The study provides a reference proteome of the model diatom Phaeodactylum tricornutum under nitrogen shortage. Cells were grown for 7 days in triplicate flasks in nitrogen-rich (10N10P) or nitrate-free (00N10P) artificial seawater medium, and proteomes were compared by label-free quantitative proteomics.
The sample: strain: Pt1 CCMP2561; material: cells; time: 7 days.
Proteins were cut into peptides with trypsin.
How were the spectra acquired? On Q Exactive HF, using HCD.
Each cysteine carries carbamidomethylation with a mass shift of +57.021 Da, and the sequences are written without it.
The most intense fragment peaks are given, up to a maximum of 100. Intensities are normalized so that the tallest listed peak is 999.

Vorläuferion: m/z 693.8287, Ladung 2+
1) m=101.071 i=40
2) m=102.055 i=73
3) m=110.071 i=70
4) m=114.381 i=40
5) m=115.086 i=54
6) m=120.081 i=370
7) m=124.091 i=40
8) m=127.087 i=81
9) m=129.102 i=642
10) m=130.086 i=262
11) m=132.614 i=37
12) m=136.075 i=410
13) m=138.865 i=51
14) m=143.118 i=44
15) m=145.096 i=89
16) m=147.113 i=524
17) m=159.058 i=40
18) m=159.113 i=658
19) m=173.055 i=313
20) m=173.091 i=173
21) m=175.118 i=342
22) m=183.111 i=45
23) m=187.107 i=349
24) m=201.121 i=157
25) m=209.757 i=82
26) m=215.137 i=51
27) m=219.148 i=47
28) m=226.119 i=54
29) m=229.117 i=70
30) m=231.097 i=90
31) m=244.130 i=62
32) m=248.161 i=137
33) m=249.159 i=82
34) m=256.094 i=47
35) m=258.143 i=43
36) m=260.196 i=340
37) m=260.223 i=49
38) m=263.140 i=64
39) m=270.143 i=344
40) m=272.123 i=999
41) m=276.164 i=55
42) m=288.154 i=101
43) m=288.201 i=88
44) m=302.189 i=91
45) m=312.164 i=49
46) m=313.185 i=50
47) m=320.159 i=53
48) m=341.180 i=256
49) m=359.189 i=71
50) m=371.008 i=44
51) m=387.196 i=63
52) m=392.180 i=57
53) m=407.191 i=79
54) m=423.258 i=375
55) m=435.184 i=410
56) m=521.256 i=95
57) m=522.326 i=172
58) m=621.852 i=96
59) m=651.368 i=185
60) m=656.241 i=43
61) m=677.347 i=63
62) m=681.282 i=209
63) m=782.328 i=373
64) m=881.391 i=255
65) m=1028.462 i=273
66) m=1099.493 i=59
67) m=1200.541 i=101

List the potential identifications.
SVTAFVTCGSETK
P(correct): 0.99

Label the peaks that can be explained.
{"159.113": "a2", "129.102": "y1-H2O", "147.113": "y1", "782.328": "y7", "120.081": "imm F", "187.107": "b2", "270.143": "b3-H2O", "1028.462": "y9", "130.086": "y1-NH3", "341.180": "b4-H2O", "881.391": "y8", "681.282": "y6", "248.161": "y2", "1200.541": "y11", "288.154": "b3", "521.256": "y5", "102.055": "imm E", "359.189": "b4", "1099.493": "y10", "320.159": "internal TAF"}

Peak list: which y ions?
y1, y2, y5, y6, y7, y8, y9, y10 and y11.

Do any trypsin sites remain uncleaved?
Zero missed sites.

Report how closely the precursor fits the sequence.
That is an error of -4.9 ppm, since the calculated m/z is 693.8321.

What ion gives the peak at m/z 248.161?
The ion at m/z 248.161 is y2, corresponding to the last 2 residues (TK), charge 1+.